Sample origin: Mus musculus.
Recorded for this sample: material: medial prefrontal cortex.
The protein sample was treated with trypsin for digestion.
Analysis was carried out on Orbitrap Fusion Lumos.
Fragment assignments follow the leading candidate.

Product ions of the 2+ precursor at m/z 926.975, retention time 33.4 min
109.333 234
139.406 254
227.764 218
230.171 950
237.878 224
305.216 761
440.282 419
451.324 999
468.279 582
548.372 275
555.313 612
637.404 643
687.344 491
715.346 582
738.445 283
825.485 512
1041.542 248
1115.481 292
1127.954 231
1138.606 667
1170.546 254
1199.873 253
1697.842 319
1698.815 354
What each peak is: {"y1": 451.324, "tag ion": 305.216, "y7": 1138.606, "y2": 637.404, "b2": 555.313, "b1": 468.279, "b3": 715.346, "y4": 825.485, "a3": 687.344, "a1": 440.282, "b7": 1115.481, "y3": 738.445, "y6": 1041.542}
What it could be:
- (+304.21)-YSC(+57.02)PSESTWK(+304.21) (high)
Calculated mass: 1851.9322 Da
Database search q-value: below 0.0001
Protein match: Protein MON2 homolog (Mon2, Q80TL7)
Protein's organism: Mus musculus